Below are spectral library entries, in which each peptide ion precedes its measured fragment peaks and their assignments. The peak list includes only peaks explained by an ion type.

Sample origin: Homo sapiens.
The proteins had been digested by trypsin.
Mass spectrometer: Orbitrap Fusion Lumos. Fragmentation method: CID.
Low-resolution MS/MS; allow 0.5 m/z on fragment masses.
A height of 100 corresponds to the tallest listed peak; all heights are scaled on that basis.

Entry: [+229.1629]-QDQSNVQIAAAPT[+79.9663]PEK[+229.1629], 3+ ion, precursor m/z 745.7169
343.27 3 y4-H3PO4++
376.34 8 y1
391.95 12 y5-H3PO4++ or y4++
440.84 77 y5++
476.46 15 y6++
505.29 5 y2
547.41 5 y8++
571.70 12 b8++
602.31 15 y3
603.46 5 y3 M+1
607.54 52 b9++
643.05 100 b10++
678.51 79 b11++
782.42 13 y5-H3PO4
880.29 66 y5
881.30 24 y5 M+1
901.30 5 b6
951.39 9 y6
952.22 4 y6 M+1
1213.51 4 b9
1214.46 2 b9 M+1
1284.54 6 b10
1355.72 29 b11
1356.86 20 b11 M+1
Match probability: 99%